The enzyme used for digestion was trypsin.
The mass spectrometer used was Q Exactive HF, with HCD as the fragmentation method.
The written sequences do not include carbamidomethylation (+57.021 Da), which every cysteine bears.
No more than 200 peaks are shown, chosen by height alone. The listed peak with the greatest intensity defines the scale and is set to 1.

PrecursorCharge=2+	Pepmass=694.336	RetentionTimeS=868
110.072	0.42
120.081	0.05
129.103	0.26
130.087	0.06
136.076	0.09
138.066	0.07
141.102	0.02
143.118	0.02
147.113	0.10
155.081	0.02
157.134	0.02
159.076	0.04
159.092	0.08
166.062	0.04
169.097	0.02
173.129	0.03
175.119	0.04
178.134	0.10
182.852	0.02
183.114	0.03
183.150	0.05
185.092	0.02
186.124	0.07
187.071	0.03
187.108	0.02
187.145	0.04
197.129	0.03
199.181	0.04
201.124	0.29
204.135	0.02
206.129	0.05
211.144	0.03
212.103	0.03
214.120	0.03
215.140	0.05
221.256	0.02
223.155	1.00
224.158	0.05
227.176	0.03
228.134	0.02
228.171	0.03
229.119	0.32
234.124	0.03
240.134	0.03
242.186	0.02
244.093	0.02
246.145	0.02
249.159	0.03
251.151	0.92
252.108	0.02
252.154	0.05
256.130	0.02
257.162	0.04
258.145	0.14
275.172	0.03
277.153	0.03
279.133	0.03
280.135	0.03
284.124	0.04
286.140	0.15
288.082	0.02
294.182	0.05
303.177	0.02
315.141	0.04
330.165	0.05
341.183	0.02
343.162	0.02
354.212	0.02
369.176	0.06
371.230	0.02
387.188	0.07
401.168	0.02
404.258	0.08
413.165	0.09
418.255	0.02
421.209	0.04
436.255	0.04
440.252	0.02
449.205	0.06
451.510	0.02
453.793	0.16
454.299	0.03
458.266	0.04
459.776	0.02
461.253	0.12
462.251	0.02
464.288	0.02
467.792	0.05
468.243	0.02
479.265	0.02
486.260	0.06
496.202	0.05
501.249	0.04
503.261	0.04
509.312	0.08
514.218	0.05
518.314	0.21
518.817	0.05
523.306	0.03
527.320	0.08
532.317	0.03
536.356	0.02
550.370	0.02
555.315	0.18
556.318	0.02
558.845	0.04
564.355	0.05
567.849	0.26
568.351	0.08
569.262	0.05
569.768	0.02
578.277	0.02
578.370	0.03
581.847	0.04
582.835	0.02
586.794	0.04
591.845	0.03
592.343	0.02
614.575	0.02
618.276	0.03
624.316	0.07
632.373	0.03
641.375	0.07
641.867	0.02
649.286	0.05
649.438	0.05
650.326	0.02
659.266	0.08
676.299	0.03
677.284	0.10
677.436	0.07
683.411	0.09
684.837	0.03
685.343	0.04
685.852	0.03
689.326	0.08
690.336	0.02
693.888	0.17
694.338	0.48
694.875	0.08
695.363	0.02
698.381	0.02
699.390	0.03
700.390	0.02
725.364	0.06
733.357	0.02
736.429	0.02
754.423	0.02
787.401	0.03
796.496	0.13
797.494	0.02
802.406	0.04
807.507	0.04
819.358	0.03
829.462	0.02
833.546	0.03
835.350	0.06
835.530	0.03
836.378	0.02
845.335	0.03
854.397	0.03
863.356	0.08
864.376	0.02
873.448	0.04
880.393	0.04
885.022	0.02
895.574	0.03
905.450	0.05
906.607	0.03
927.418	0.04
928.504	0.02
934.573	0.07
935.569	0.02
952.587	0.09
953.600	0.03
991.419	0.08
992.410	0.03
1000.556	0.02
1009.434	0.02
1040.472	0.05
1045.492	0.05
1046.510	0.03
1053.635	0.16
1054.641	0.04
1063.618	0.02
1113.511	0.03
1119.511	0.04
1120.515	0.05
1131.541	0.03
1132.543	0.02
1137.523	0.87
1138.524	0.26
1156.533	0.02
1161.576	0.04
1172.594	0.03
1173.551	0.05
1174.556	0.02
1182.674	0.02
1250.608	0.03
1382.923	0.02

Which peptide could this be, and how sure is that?
HLPGEETYWQK
P(correct): 99%

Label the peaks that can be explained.
  110.072 imm. H
  129.103 y1-18
  130.087 y1-17
  136.076 imm. Y
  147.113 y1
  155.081 int PG
  159.076 int GE-28
  159.092 imm. W
  183.150 int LP-28
  187.071 int GE
  211.144 int LP
  223.155 a2
  224.158 a2 13C
  251.151 b2
  252.154 b2 13C
  257.162 y2-18
  258.145 y2-17
  275.172 y2
  284.124 int PGE
  413.165 int PGEE
  461.253 y3
  514.218 int PGEET
  569.262 y9^2
  569.768 y9^2 13C
  624.316 y4
  677.284 int PGEETY
  694.338 prec^2
  725.364 y5
  854.397 y6
  927.418 b8
  1040.472 y8
  1113.511 b9
  1119.511 y9-18
  1120.515 y9-18 13C
  1137.523 y9
  1138.524 y9 13C
  1250.608 y10